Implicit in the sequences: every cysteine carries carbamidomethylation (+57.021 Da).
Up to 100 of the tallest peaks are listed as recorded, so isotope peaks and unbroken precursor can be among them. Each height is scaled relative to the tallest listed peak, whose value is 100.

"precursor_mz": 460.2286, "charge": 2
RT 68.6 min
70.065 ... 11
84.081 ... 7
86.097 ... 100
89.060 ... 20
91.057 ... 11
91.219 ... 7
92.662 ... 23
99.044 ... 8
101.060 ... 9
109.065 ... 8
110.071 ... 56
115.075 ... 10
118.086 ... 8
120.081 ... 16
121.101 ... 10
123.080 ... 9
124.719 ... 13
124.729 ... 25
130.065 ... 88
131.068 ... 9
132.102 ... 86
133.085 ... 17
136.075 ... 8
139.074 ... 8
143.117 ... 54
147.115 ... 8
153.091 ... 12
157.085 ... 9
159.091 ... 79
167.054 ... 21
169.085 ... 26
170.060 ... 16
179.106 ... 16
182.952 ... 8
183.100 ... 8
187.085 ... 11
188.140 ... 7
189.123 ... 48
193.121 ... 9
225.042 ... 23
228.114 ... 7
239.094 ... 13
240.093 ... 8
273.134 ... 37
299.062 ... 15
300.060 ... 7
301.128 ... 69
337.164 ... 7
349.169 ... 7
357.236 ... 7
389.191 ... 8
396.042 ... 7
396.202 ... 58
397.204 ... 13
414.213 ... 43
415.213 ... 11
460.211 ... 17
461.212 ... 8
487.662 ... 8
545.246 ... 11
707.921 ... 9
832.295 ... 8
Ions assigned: 132.102 y1 +L, 189.123 y2 +G, 301.128 b2 +HY, 414.213 b3 +L, 545.246 b4 +M, 396.202 b3-H2O, 86.097 immonium L/I, 110.071 immonium H, 136.075 immonium Y, 159.091 immonium W, 397.204 b3-H2O 13C, 415.213 b3 13C
Putative peptide: HYLMWGL (confidence 95%)
Modifications: none; Calculated monoisotopic mass: 918.4422 Da; Error: +0.5 ppm; Intensity explained: 45%; Backbone bonds with an ion: 5 of 6; From protein: Complement C3 (C3, P01024); Location: 1601-1607; Species: Homo sapiens; Termini: one end was not made by the enzyme

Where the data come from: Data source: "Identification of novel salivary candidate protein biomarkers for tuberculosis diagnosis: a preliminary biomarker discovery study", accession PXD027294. The biological source of the sample is Homo sapiens. Saliva from people presenting with symptoms suggestive of tuberculosis was profiled by label-free shotgun proteomics to find candidate diagnostic protein biomarkers. Eleven confirmed TB cases were age-matched with eleven patients with other respiratory diseases, and pooled TB and non-TB samples were also run. The sample: material: saliva. Proteolysis: trypsin. The instrument in this experiment was Q Exactive; ions were fragmented by HCD.